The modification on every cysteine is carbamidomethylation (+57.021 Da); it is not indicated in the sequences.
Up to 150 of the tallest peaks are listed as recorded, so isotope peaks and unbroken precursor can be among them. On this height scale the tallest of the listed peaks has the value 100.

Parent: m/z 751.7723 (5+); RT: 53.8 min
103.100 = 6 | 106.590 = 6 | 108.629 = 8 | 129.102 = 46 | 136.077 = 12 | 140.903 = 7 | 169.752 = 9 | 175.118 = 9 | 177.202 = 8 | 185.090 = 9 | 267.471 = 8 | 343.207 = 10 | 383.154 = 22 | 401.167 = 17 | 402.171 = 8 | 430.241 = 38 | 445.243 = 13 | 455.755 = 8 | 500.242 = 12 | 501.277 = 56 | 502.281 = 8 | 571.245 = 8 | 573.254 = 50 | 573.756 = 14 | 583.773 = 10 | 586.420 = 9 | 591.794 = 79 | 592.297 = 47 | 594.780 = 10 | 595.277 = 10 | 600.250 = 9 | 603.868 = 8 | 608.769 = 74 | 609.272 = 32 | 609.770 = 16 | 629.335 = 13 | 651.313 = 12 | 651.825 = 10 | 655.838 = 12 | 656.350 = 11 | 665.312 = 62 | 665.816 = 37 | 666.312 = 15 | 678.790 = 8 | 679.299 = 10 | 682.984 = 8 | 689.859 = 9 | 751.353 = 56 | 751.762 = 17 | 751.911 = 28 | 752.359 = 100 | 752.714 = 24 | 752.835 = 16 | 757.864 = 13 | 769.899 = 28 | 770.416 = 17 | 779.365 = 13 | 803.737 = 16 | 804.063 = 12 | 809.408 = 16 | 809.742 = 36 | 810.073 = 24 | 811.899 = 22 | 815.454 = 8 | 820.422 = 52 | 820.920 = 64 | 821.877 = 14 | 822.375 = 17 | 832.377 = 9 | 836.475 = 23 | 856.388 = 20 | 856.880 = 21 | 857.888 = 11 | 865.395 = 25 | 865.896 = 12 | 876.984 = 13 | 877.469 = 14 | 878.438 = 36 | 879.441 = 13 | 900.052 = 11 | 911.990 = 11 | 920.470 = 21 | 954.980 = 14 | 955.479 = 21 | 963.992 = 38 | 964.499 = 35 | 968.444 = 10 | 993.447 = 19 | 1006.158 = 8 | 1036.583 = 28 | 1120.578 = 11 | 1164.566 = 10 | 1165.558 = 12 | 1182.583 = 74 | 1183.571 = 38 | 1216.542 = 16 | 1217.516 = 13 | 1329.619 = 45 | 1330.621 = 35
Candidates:
* KHNLFEDNM(+15.99)ALPSESVSSLTDLKPPTGSNQASPAR [0.90]
PTMs: oxidation on M9 | Formula: C159H256N46O57S | Calculated monoisotopic mass: 3753.8268 Da | Bond coverage: 16 of 34 | Protein match: Protein Niban 1 (NIBAN1, Q9BZQ8) | Precursor neutral mass: 3753.825 Da
Ions assigned:
175.118,y1
185.090,int. PS
343.207,y3
401.167,int. PSES
402.171,int. PSES M+1
430.241,y4
501.277,y5
502.281,y5 M+1
573.254,b9++
573.756,b9++ M+1
591.794,y12++
592.297,y12++ M+1
608.769,b10++
609.272,b10++ M+1
609.770,b10++ M+2
629.335,y6
655.838,y13++
665.312,b11++
665.816,b11++ M+1
666.312,b11++ M+2
769.899,y15++
809.408,y24+++
809.742,y24+++ M+1
810.073,y24+++ M+2
811.899,y16-NH3++
820.422,y16++
820.920,y16++ M+1
821.877,b14++
822.375,b14++ M+1
856.388,b15-H2O++
856.880,b15-NH3++
865.395,b15++
865.896,b15++ M+1
920.470,y18++
954.980,y19-H2O++
955.479,y19-NH3++
963.992,y19++
964.499,y19++ M+1
993.447,b18-NH3++
1164.566,y12-H2O
1165.558,y12-NH3
1182.583,y12
1216.542,b10
1329.619,b11
1330.621,b11 M+1

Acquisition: Sample: Homo sapiens. Digestion: trypsin. Dissociation method: HCD.